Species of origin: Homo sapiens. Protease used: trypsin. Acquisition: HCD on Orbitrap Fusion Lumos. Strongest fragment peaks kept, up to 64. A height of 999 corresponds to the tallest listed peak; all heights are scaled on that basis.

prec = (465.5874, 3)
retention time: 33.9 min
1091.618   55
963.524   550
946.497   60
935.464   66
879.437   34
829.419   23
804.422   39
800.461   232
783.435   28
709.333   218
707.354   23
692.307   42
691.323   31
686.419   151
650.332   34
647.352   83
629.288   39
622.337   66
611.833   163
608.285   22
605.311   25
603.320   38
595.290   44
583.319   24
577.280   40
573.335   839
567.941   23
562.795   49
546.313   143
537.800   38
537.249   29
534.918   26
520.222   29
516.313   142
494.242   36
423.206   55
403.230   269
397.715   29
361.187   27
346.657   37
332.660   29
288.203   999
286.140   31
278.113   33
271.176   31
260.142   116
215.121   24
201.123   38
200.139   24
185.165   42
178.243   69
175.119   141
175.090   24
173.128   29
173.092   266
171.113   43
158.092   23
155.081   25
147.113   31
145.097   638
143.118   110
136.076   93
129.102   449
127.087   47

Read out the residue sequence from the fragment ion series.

Since the precursor at m/z 465.5874 has charge 3+, its neutral mass is 1393.740 Da.

y ladder from the C-terminus, baseline water + proton = 19.018:
y1 175.119: +156.101 = R
y2 288.203: +113.084 = L/I
y3 403.230: +115.027 = D
y4 516.313: +113.083 = L/I
y5 573.335: +57.022 = G
y6 686.419: +113.084 = L/I
y7 800.461: +114.042 = N
y8 963.524: +163.063 = Y
y9 1091.618: +128.094 = K
Mass difference, last y ion to MH+: 303.13 = possibly M(+15.99) + R (order not shown)

b series, N-terminal residue first, counted from a proton (1.007):
b2 173.092: +172.085 = possibly A + T (order not shown)
b? 595.290: +422.198 = a stretch of undetermined residues
b? 709.333: +114.043 = N
b? 879.437: +170.104 = possibly A + V, or G + L/I (order not shown)

b 173.092 plus y 1091.618 differs from the neutral mass plus two protons by 131.04 = M

Sequence with mass gaps: [gap 172.085]MKYNLGLDLR. L is written for L/I.

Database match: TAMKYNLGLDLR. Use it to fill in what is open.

The gap of 172.085 is TA, calculated 172.085.
The whole peptide comes to 1393.739 Da, against 1393.740 measured.

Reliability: high, 99%
Ions assigned: 136.076 (immonium Y) | 143.118 (internal LG-CO) | 145.097 (a2+) | 155.081 (b2-H2O+) | 158.092 (y1-NH3+) | 171.113 (internal LG) | 173.092 (b2+) | 175.119 (y1+) | 260.142 (internal MK) | 271.176 (y2-NH3+) | 278.113 (internal YN) | 286.140 (internal GLD) | 288.203 (y2+) | 346.657 (b6-NH3++) | 403.230 (y3+) | 423.206 (internal MKY) | 494.242 (internal AMKY) | 516.313 (y4+) | 537.249 (internal MKYN) | 537.800 (y9-NH3++) | 546.313 (y9++) | 573.335 (y5+) | 577.280 (b5-H2O+) | 595.290 (b5+) | 603.320 (y10-NH3++) | 611.833 (y10++) | 647.352 (y11++) | 686.419 (y6+) | 691.323 (b6-H2O+) | 692.307 (b6-NH3+) | 709.333 (b6+) | 783.435 (y7-NH3+) | 800.461 (y7+) | 879.437 (b8+) | 946.497 (y8-NH3+) | 963.524 (y8+) | 1091.618 (y9+)